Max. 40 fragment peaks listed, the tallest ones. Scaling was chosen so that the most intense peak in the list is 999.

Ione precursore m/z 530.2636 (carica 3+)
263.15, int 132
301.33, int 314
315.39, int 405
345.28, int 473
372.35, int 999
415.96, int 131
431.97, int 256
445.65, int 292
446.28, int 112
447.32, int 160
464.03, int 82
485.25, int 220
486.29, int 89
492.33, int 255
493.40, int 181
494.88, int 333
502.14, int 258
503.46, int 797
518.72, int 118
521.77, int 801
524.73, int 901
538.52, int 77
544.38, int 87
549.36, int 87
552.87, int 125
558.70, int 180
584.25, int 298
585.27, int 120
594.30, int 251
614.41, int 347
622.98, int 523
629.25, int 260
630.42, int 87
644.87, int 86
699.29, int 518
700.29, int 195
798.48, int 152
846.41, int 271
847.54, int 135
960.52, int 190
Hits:
* [TMT6plex]-DFHNFN[Deamidated]VYFR | almost certain, 98%
PTMs: a TMT 6/10/11-plex tag on the N-terminus and deamidation on N6
Molecular formula: C73[13C]4H102N17[15N]O19
Calculated mass: 1587.7673 Da
Precursor error: +1.0 ppm
Intensity explained: 56%
Bond coverage: 7 of 9
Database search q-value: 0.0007
From protein: Cobalamin synthesis protein P47K (PAPYR_6463, A0ABQ8UME8)
Organism: Paratrimastix pyriformis
Measured neutral mass: 1587.769 Da
Order not fixed by the main ion series: Y8-R10
Ion assignments:
263.15, int 132 [n/a]
301.33, int 314 [n/a]
315.39, int 405 [b3++]
345.28, int 473 [b1]
372.35, int 999 [b4++]
415.96, int 131 [n/a]
431.97, int 256 [n/a]
445.65, int 292 [b5++]
446.28, int 112 [n/a]
447.32, int 160 [n/a]
464.03, int 82 [n/a]
485.25, int 220 [y3]
486.29, int 89 [y3 iso1]
492.33, int 255 [b2]
493.40, int 181 [n/a]
494.88, int 333 [n/a]
502.14, int 258 [n/a]
503.46, int 797 [b6++]
518.72, int 118 [n/a]
521.77, int 801 [n/a]
524.73, int 901 [n/a]
538.52, int 77 [n/a]
544.38, int 87 [n/a]
549.36, int 87 [y8++]
552.87, int 125 [b7++]
558.70, int 180 [n/a]
584.25, int 298 [y4]
585.27, int 120 [y4 iso1]
594.30, int 251 [n/a]
614.41, int 347 [n/a]
622.98, int 523 [y9++]
629.25, int 260 [b3]
630.42, int 87 [b3 iso1]
644.87, int 86 [n/a]
699.29, int 518 [y5]
700.29, int 195 [y5 iso1]
798.48, int 152 [n/a]
846.41, int 271 [y6]
847.54, int 135 [y6 iso1]
960.52, int 190 [y7]

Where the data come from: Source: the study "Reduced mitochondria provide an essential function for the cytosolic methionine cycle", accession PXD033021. This sample is of Paratrimastix pyriformis origin. Conditions of this sample: material: cells; tmt channels: differential centrifugation subcellular fractions (LOPIT). Proteolytic enzyme: trypsin. Acquired on Orbitrap Fusion with CID. Fragment masses are of low resolution, good to about 0.5 m/z.